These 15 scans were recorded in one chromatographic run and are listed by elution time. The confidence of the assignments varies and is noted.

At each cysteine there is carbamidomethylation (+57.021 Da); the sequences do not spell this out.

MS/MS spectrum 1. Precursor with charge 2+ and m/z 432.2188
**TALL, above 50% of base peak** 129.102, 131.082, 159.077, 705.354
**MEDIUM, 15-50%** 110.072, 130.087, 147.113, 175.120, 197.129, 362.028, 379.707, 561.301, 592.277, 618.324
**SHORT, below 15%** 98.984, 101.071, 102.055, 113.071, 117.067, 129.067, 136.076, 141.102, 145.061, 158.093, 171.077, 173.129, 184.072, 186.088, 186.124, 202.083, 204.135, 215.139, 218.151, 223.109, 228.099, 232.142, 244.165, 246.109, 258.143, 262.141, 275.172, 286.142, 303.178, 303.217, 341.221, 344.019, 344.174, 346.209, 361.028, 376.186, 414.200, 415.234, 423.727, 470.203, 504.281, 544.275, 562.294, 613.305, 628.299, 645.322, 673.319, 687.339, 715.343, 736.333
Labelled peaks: -
Rank 1: no confident match

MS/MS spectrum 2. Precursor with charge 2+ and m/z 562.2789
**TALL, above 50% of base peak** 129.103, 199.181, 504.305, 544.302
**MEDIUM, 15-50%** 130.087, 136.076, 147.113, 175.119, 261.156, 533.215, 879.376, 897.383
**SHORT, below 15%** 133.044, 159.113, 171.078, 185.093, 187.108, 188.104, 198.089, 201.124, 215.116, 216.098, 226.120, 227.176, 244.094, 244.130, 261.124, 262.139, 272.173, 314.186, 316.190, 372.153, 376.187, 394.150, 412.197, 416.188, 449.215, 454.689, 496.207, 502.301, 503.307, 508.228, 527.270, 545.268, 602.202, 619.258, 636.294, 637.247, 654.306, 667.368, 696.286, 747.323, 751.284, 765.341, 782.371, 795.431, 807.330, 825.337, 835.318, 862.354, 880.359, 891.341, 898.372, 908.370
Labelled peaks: -
Rank 1: no reliable match

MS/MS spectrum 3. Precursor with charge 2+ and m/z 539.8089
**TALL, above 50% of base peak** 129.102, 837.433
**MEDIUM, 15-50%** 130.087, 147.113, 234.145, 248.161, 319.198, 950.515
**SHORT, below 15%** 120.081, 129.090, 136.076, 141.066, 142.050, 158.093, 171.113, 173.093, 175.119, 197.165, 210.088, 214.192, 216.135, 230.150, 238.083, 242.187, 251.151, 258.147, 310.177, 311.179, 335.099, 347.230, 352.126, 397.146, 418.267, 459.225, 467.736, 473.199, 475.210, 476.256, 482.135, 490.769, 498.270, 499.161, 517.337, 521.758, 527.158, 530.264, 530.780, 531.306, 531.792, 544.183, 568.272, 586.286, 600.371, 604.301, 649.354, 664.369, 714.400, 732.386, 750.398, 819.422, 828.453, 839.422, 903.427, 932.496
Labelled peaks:
147.113 → y1
234.145 → y2
347.230 → y3
649.354 → y6
750.398 → y7
837.433 → y8
950.515 → y9
242.187 → b2
732.386 → b7
932.496 → b9
129.102 → y1-H2O
130.087 → y1-NH3
216.135 → y2-H2O
819.422 → y8-H2O
828.453 → b8-NH3
214.192 → a2
Rank 1: KISTSNTISK
Estimated probability: 99%
Modified residues: none
Molecular formula: C45H83N13O17
Theoretical neutral mass: 1077.6030 Da
Order not shown by the fragments: S5-T7

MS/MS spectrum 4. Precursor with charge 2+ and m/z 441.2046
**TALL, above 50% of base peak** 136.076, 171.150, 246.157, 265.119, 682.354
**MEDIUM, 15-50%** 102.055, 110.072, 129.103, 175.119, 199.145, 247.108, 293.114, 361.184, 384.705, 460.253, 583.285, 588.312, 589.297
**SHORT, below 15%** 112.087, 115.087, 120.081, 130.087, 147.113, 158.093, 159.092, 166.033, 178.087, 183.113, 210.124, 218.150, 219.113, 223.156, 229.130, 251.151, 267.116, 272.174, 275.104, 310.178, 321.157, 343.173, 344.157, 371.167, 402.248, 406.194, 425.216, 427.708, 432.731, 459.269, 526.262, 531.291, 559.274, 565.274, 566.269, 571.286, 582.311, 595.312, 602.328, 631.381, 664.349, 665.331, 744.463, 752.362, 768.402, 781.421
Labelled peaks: -
Rank 1: no peptide assigned

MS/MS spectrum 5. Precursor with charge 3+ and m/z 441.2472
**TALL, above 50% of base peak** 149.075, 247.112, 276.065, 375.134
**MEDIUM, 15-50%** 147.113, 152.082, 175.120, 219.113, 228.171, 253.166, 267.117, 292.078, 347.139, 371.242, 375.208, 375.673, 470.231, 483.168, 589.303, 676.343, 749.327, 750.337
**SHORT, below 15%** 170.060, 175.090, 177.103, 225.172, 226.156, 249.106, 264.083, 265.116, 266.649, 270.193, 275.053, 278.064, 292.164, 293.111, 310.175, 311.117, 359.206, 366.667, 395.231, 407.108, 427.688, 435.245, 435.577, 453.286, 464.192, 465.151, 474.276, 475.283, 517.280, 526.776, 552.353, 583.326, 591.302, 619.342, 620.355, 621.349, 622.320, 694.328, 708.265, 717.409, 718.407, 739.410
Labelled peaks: -
Rank 1: not identified

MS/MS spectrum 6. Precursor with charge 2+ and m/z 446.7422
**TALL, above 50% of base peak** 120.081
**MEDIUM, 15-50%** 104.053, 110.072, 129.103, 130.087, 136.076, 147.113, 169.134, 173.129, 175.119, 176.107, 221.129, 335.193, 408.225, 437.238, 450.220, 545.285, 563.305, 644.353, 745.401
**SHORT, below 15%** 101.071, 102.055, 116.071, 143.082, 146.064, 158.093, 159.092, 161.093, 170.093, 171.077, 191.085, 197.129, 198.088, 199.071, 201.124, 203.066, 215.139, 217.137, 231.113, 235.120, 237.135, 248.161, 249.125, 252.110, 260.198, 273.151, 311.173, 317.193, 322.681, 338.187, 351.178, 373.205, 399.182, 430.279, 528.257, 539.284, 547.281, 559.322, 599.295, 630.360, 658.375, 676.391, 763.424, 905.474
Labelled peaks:
147.113 → y1
408.225 → y3
545.285 → y4
644.353 → y5
322.681 → y5^2
745.401 → y6
373.205 → y6^2
249.125 → b2
599.295 → b5
129.103 → y1-H2O
130.087 → y1-NH3
528.257 → y4-NH3
231.113 → b2-H2O
221.129 → a2
351.178 → int. VHN
399.182 → int. HNF
110.072 → immonium H
120.081 → immonium F
Rank 1: FTVHNFK
Estimated probability: 90%
Modified residues: none
Molecular formula: C43H61N11O10
Theoretical neutral mass: 891.4603 Da
Order not shown by the fragments: none
Likely co-fragmented peptide: KHEALEAELAAR/3 at m/z 446.58, with y1 175.119, y3 317.193, y4 430.279, y5 559.322, y6 630.360

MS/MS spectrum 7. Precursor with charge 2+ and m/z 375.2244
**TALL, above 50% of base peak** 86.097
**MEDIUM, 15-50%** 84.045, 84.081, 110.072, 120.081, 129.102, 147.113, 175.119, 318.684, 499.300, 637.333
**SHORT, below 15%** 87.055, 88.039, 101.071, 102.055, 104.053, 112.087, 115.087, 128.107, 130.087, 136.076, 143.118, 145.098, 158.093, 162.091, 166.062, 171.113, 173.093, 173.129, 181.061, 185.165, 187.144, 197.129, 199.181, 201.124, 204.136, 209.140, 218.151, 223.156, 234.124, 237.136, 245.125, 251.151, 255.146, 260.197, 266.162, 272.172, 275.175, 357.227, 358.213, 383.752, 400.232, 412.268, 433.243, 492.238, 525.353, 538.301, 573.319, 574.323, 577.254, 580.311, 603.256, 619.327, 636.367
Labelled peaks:
175.119 → y1
272.172 → y2
400.232 → y4
499.300 → y5
251.151 → b2
158.093 → y1-NH3
255.146 → y2-NH3
223.156 → a2
86.097 → immonium L/I
110.072 → immonium H
112.087 → immonium R-NH3
Rank 1: HIVGAPR
Estimated probability: 55%
Other contenders: another sequence or form - 45%

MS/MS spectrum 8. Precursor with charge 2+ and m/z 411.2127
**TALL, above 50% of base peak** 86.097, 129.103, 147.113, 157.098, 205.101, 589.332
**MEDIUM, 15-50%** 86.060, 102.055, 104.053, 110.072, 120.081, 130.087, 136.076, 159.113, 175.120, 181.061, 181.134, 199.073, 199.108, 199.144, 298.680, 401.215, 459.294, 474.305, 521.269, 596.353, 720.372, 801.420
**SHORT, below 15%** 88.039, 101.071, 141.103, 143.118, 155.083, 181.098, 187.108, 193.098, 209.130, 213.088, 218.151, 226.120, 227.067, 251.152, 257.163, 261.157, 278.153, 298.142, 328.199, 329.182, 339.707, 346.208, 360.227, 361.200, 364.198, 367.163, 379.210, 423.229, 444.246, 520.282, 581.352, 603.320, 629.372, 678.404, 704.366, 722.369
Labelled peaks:
175.120 → y1
474.305 → y4
589.332 → y5
720.372 → y6
257.163 → y2-NH3
205.101 → a2
86.097 → immonium L/I
88.039 → immonium D
104.053 → immonium M
Rank 1: TMDSIVR
Estimated probability: 85%
Other contenders: another sequence or form - 15%
Modified residues: none
Molecular formula: C33H60N10O12S
Theoretical neutral mass: 820.4113 Da
Order not shown by the fragments: S4-V6

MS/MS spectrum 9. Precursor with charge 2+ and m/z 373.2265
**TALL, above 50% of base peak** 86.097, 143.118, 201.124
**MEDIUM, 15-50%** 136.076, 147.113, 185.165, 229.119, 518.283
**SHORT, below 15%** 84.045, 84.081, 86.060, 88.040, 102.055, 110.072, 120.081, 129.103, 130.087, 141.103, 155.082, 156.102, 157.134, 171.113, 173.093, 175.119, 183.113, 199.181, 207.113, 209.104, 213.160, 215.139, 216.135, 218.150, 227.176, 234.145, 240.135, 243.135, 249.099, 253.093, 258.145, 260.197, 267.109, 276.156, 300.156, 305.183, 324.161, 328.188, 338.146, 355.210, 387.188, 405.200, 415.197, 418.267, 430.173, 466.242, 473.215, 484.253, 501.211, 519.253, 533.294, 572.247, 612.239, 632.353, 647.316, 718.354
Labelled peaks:
147.113 → y1
234.145 → y2
305.183 → y3
418.267 → y4
533.294 → y5
213.160 → b2
328.188 → b3
129.103 → y1-H2O
130.087 → y1-NH3
216.135 → y2-H2O
201.124 → y4-NH3^2
258.145 → y5-H2O^2
185.165 → a2
229.119 → int. DL
300.156 → int. DLA
387.188 → int. DLAS
84.081 → immonium K-NH3
86.097 → immonium L/I
88.040 → immonium D
Rank 1: LVDLASK
Estimated probability: 90%
Modified residues: none
Molecular formula: C33H60N8O11
Theoretical neutral mass: 744.4382 Da
Protein: Mitochondrial-processing peptidase subunit beta (A0A8R2GE06)
Protein positions: 231-237
Species: Bombyx mori
Order not shown by the fragments: L1-V2

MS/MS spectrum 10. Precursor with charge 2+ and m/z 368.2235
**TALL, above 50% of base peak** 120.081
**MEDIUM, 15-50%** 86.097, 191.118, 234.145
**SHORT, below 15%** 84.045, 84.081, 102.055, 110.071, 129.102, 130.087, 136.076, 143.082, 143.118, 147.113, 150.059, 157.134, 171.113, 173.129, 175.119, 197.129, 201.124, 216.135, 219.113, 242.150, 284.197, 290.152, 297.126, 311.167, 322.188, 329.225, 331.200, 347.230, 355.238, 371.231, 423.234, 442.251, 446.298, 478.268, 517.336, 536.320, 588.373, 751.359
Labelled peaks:
147.113 → y1
234.145 → y2
347.230 → y3
446.298 → y4
517.336 → y5
588.373 → y6
219.113 → b2
290.152 → b3
129.102 → y1-H2O
130.087 → y1-NH3
216.135 → y2-H2O
191.118 → a2
143.082 → int. AA
143.118 → int. AV-CO
171.113 → int. AV
173.129 → int. LS-CO
201.124 → int. LS
242.150 → int. AAV
284.197 → int. AVL
371.231 → int. AVLS
84.081 → immonium K-NH3
86.097 → immonium L/I
120.081 → immonium F
Rank 1: FAAVLSK
Estimated probability: 98%
Modified residues: none
Molecular formula: C35H58N8O9
Theoretical neutral mass: 734.4327 Da
Protein: Sulfatase N-terminal domain-containing protein (A0A8R2LZL2)
Protein positions: 256-262
Species: Bombyx mori
Order not shown by the fragments: none

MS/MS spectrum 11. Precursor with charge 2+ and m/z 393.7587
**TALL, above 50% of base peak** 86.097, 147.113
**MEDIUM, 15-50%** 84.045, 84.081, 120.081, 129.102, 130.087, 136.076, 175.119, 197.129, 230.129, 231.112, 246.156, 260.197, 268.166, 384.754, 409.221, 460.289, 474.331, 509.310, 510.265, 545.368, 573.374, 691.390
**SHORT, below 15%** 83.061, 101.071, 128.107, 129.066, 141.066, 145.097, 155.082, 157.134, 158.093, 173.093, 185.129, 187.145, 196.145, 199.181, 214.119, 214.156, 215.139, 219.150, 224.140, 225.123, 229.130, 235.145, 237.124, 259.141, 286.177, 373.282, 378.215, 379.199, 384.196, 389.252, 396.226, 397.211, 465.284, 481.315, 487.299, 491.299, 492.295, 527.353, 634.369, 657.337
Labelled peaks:
147.113 → y1
260.197 → y2
373.282 → y3
474.331 → y4
545.368 → y5
129.102 → y1-H2O
130.087 → y1-NH3
527.353 → y5-H2O
224.140 → b2-H2O
225.123 → b2-NH3
396.226 → b4-H2O
397.211 → b4-NH3
509.310 → b5-H2O
101.071 → a1
214.156 → a2
384.754 → precursor-H2O^2
268.166 → int. LAT-H2O
286.177 → int. LAT
84.045 → immonium Q-NH3
84.081 → immonium K-NH3
86.097 → immonium L/I
Rank 1: QLATLIK
Estimated probability: 90%
Modified residues: none
Molecular formula: C36H67N9O10
Theoretical neutral mass: 785.5011 Da
Order not shown by the fragments: Q1-L2

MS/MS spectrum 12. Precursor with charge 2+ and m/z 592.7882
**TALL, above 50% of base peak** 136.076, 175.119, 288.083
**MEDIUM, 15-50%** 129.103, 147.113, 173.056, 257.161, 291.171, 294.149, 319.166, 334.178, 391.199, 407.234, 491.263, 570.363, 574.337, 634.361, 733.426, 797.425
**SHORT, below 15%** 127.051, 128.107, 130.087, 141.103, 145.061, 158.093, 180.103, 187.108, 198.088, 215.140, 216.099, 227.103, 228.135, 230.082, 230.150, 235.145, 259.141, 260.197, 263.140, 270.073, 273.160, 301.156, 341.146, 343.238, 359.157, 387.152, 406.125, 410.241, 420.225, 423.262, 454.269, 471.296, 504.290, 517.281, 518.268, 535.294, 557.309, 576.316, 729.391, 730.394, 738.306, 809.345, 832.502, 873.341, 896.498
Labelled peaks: -
Rank 1: no peptide assigned

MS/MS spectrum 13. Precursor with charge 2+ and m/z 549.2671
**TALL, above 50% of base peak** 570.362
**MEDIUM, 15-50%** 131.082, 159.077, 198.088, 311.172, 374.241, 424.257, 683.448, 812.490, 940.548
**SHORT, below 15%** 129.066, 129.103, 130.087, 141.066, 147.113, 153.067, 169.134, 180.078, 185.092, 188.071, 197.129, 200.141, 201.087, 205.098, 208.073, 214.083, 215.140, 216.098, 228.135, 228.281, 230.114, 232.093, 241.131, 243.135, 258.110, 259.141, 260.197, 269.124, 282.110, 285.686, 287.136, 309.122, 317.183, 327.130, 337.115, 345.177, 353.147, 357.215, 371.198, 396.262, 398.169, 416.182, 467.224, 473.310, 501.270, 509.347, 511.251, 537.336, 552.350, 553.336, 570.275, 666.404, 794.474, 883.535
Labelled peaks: -
Rank 1: none found
A peptide near this m/z would explain some peaks: GTGAELPVNLK/2 at m/z 549.81, with y1 147.113, b2 159.077, b3 216.098, y2 260.197, b4 287.136, y3 374.241, y4 473.310, y5 570.362, y6 683.448, y7 812.490, y9 940.548

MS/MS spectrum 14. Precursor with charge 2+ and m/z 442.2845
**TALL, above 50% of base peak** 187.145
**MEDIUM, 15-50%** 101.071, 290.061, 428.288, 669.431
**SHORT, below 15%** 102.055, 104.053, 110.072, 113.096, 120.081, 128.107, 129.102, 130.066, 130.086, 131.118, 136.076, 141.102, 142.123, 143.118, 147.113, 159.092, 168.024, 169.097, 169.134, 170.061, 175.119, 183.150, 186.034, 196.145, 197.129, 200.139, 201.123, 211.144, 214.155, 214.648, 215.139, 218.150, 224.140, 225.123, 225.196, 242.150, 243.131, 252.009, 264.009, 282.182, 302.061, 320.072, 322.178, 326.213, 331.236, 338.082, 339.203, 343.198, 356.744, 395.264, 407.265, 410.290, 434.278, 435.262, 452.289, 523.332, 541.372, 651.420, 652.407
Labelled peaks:
147.113 → y1
218.150 → y2
331.236 → y3
428.288 → y4
214.648 → y4^2
541.372 → y5
669.431 → y6
215.139 → b2
343.198 → b3
129.102 → y1-H2O
130.086 → y1-NH3
200.139 → y2-H2O
201.123 → y2-NH3
652.407 → y6-NH3
197.129 → b2-H2O
187.145 → a2
183.150 → int. LP-CO
211.144 → int. LP
214.155 → int. IQ-CO
242.150 → int. IQ
282.182 → int. PIA
339.203 → int. QLP
395.264 → int. LPIA
452.289 → int. IQLP
101.071 → immonium Q
Rank 1: TIQLPIAK
Estimated probability: 95%
Modified residues: none
Molecular formula: C41H74N10O11
Theoretical neutral mass: 882.5539 Da
Protein: Uncharacterized protein (101737137, A0A8R2AHT3)
Protein positions: 185-192
Species: Bombyx mori
Order not shown by the fragments: T1-I2

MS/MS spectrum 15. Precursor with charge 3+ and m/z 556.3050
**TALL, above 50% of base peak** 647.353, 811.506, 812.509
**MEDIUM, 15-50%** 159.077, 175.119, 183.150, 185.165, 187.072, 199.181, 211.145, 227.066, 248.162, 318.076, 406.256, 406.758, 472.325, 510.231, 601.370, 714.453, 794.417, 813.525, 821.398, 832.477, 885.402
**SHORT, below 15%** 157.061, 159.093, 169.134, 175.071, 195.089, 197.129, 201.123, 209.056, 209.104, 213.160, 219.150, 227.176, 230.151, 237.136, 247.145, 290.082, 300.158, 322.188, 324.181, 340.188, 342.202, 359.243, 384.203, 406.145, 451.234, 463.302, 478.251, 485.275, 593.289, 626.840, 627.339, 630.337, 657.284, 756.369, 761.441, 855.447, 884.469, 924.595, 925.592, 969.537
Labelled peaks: -
Rank 1: unassigned
A peptide near this m/z would explain some peaks: GELPLELALR/2 at m/z 555.83, with y1 175.119, b2 187.072, b3 300.158, y3 359.243, y4 472.325, y5 601.370, y6 714.453, y7 811.506

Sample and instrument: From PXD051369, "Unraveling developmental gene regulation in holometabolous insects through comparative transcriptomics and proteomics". Origin (species): Bombyx mori. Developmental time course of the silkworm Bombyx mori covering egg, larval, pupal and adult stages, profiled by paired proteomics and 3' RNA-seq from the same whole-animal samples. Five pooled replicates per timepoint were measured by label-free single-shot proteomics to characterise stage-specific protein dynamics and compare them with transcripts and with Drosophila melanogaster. Sample details: material: whole animal; time: pupa, day 3 post-pupation; stage: pupa. Proteolysis: trypsin. Instrument: Orbitrap Exploris 480, HCD.